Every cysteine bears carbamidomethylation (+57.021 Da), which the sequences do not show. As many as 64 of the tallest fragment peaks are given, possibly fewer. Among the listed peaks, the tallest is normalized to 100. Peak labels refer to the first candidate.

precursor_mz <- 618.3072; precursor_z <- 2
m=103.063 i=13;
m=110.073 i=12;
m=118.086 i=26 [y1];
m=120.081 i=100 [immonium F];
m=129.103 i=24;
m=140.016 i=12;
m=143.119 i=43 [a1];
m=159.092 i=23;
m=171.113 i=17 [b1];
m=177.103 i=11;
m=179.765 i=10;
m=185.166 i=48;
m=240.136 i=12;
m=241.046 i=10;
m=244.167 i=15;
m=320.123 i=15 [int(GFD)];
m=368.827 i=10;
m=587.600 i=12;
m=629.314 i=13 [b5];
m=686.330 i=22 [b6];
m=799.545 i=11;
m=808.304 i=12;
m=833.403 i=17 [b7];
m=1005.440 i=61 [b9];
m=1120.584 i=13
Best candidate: [Acetyl]-KCGLQGFDGIV
How sure: 0.85
Mods: acetylation on the N-terminus
Chemical formula: C54H86N14O17S
Monoisotopic mass: 1234.6016 Da
Precursor error: -1.4 ppm
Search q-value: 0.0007
Taxon: Homo sapiens
Stretches of unproven order: C2-Q5, D8-G9

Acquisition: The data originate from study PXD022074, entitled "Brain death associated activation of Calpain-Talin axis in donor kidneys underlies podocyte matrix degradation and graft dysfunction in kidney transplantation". Taxon: Homo sapiens. Recorded for this sample: run type: fraction series; material: kidney cortex biopsy, pooled; fraction: gel slice 17. The proteins were cleaved with trypsin. Note that the instrument was Q Exactive HF.